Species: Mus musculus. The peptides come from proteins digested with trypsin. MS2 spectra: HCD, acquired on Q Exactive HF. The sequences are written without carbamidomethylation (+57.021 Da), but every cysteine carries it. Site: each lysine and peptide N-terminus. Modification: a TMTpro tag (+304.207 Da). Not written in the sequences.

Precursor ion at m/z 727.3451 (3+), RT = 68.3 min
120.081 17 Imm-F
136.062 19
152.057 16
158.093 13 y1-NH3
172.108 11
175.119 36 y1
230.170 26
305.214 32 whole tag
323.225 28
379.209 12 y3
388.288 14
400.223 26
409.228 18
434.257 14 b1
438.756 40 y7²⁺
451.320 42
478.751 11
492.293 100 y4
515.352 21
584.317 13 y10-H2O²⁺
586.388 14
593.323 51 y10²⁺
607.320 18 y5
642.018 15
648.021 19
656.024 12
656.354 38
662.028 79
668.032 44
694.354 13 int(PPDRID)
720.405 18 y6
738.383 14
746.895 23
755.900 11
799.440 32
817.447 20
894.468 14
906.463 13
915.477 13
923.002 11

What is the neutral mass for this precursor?
The m/z less the proton mass (1.00728), all multiplied by 3, is 2179.013 Da.

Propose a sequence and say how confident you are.
- ERAS(+79.97)S(+79.97)PPDRIDIFGR (99%)

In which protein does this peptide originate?
Arginine and glutamate-rich protein 1 (Arglu1, Q3UL36), residues 71 to 85.

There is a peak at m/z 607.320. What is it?
That peak, m/z 607.320, is y5: the last 5 residues (DIFGR), charge 1+.